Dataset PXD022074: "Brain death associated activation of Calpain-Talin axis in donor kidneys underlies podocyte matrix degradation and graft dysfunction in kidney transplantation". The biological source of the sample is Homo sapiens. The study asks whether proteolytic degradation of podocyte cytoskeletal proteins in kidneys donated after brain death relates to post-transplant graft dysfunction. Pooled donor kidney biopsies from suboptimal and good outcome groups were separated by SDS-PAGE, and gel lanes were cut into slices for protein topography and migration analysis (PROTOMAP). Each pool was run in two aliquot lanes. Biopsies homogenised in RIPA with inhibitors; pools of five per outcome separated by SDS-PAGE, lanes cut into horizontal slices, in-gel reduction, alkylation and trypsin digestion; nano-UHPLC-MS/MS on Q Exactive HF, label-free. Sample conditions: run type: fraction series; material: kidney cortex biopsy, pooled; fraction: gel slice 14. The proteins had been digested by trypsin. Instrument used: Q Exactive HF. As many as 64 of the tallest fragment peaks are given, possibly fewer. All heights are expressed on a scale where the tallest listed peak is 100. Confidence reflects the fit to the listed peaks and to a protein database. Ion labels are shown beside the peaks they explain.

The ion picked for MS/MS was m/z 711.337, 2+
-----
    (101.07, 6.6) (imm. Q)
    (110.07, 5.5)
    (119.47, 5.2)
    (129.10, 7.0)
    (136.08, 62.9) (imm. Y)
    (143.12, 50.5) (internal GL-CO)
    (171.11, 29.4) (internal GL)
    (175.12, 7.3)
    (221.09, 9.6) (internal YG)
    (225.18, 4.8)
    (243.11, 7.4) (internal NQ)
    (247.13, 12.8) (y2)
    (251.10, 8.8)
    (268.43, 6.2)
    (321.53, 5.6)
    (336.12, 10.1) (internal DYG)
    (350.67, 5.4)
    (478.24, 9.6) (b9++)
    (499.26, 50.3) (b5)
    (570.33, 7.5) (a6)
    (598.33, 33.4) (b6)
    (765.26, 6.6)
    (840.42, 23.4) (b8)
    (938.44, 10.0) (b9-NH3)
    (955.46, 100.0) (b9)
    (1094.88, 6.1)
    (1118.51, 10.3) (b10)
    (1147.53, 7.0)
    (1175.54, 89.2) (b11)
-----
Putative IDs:
* RAAAEVNQDYGLD, very high, 99%
PTMs: none
Calculated mass: 1420.6583 Da
Matched intensity: 87%
Bonds covered: 6 of 12
Organism: Homo sapiens
Measured neutral mass: 1420.659 Da